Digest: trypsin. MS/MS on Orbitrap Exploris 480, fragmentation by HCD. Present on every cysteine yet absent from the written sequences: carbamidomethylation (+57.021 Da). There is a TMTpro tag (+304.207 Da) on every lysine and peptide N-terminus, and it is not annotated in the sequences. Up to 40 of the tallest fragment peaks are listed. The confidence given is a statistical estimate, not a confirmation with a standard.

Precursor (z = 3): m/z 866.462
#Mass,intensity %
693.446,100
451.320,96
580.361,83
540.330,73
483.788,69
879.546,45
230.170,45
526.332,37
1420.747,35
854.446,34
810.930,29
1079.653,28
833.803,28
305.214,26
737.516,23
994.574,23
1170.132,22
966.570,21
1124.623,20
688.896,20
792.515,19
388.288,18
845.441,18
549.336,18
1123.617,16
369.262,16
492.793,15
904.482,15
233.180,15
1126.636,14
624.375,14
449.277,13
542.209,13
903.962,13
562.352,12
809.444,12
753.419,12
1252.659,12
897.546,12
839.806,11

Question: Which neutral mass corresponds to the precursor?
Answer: 2596.364 Da, obtained as 3 × (m/z − 1.00728).

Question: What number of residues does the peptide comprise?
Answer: It contains 14 residues.

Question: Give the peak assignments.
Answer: tag ion (305.21); b1(2+) (369.26); b2(2+) (449.28); y1 (451.32); b3-H3PO4(2+) (483.79); b4-H3PO4(2+) (540.33); int PAEED (542.21); y2-H2O (562.35); y2 (580.36); b6-H3PO4(2+) (624.38); b7-H3PO4(2+) (688.90); y3 (693.45); b1 (737.52); b8-H3PO4(2+) (753.42); y4 (792.52); b9-H3PO4(2+) (810.93); precursor-H3PO4(3+) (833.80); b10-H3PO4(2+) (854.45); y5 (879.55); b2 (897.55); b3-H3PO4 (966.57); y6 (994.57); b4-H3PO4 (1079.65); y7 (1123.62); y7+i (1124.62); y8 (1252.66); y10 (1420.75)

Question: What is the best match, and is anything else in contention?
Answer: {"KCS(+79.97)LPAEEDSVLEK": "near certain"}

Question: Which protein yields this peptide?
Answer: Microtubule-associated protein 4 (MAP4, P27816), residues 634 to 647.

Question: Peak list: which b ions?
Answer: b1 and b2.